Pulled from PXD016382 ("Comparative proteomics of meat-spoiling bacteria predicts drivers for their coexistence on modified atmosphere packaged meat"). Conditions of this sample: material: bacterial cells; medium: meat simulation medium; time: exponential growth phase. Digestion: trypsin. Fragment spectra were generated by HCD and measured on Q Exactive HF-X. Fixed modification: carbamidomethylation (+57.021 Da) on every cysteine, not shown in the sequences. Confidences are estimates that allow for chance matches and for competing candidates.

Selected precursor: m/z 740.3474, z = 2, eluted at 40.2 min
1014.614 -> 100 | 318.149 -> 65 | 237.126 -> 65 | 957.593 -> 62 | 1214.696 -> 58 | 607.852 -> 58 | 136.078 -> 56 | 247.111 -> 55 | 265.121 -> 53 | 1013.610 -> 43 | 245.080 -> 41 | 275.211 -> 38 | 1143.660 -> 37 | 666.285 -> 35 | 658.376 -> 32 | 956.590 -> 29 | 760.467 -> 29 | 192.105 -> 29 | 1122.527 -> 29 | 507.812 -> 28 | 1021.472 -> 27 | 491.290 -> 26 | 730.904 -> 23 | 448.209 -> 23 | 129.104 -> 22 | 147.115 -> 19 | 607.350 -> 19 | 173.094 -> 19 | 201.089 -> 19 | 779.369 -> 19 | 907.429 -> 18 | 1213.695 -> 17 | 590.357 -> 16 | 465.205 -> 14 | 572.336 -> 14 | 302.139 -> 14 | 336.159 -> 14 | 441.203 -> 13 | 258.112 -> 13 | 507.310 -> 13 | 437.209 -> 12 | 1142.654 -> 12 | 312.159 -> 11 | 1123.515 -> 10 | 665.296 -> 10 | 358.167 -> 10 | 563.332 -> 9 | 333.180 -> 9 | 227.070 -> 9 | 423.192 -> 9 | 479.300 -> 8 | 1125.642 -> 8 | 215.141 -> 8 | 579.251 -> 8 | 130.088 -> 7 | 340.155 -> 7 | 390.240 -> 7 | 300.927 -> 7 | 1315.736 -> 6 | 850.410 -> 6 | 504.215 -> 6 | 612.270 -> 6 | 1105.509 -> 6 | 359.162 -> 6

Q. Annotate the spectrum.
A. 245.080 -> b2; 666.285 -> y6; 1122.527 -> y11; 1021.472 -> y10; 448.209 -> y4; 129.104 -> y1-H2O; 147.115 -> y1; 779.369 -> y7; 907.429 -> y9; 441.203 -> b4-H2O; 358.167 -> b3; 333.180 -> y3; 227.070 -> b2-H2O; 579.251 -> y5; 130.088 -> y1-NH3; 340.155 -> b3-H2O; 850.410 -> y8; 612.270 -> b6-H2O

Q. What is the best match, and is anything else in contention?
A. {"EDITNGAISMN[Deamidated]GEK": "99%"}